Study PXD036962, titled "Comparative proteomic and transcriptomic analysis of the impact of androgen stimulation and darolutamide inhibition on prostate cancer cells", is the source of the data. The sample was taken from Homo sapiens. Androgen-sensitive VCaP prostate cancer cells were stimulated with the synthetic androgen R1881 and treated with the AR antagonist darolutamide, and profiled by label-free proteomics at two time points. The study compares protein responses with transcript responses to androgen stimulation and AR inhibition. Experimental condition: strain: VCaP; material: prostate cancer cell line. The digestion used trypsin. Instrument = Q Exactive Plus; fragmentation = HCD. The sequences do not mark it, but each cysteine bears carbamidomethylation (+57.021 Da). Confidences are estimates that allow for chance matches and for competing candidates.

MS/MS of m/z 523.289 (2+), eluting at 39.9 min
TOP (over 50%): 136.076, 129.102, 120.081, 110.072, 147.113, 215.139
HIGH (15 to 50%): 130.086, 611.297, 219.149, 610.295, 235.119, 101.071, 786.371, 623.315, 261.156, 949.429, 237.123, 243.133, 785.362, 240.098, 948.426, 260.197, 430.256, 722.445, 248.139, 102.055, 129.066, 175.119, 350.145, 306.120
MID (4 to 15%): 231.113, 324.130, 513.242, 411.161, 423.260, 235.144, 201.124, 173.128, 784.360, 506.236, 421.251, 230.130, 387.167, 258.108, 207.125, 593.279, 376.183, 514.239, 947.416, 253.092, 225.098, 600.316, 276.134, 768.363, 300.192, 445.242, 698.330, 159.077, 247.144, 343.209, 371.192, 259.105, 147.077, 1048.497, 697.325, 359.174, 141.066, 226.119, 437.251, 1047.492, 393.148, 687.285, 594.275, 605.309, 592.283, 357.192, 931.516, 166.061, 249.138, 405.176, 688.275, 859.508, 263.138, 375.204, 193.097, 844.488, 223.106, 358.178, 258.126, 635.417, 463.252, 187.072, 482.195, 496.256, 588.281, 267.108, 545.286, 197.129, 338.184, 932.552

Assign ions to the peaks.
E immonium 102.055, H immonium 110.072, y1-H2O 129.102, y1-NH3 130.086, Y immonium 136.076, y1 147.113, a2 159.077, b2 187.072, y2 260.197, SIV internal 300.192, b3-H2O 306.120, b3 324.130, HSI internal 338.184, b4-H2O 393.148, b4 411.161, y7-H2O^2 421.251, y3 423.260, y7^2 430.256, HSIV internal 437.251, SIVY internal 463.252, b5-H2O 506.236, b6-H2O 605.309, b6 623.315, y5 635.417, y6 722.445, b7-H2O 768.363, b7 786.371, y7 859.508

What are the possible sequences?
- GEHSIVYLK	0.99